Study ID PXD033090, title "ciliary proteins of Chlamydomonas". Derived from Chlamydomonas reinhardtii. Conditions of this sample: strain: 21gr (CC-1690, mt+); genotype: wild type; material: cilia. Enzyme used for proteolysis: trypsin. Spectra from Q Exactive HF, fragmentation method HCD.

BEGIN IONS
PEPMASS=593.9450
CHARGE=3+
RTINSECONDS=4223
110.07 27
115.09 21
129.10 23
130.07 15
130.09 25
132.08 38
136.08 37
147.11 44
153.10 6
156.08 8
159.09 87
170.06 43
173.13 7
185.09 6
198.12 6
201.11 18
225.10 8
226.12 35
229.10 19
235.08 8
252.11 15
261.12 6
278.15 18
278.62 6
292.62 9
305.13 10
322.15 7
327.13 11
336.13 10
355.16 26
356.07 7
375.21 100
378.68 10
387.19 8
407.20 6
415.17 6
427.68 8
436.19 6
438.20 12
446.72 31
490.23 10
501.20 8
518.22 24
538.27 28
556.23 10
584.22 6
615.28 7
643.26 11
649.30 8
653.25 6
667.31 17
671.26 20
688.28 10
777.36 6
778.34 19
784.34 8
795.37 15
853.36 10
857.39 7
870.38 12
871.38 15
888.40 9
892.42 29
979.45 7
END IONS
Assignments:
147.11  y1 +K
278.15  y2 +M
375.21  y3 +P
538.27  y4 +Y
667.31  y5 +E
795.37  y6 +Q
892.42  y7 +P
446.72  y7++
979.45  y8 +S
490.23  y8++
688.28  b5
888.40  b7 +LS
129.10  y1-H2O
130.09  y1-NH3
649.30  y5-H2O
777.36  y6-H2O
778.34  y6-NH3
438.20  y7-NH3++
584.22  b4-NH3
292.62  b4-NH3++
671.26  b5-NH3
336.13  b5-NH3++
784.34  b6-NH3
870.38  b7-H2O
871.38  b7-NH3
322.15  a2
185.09  internal-SP
198.12  internal-PQ-CO
201.11  internal-PM-CO
225.10  internal-HS
226.12  internal-PQ
229.10  internal-PM
252.11  internal-NH
261.12  internal-YP
355.16  internal-PQE
415.17  internal-YNH
518.22  internal-PQEY
615.28  internal-PQEYP
110.07  immonium H
136.08  immonium Y
159.09  immonium W
Proposed peptide: WYNHSLSPQEYPMK
Est. probability: 0.99
Formula: C82H114N20O23S
Mass error: +2.5 ppm
Share of listed intensity explained: 75%
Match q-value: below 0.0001
Measured neutral mass: 1778.813 Da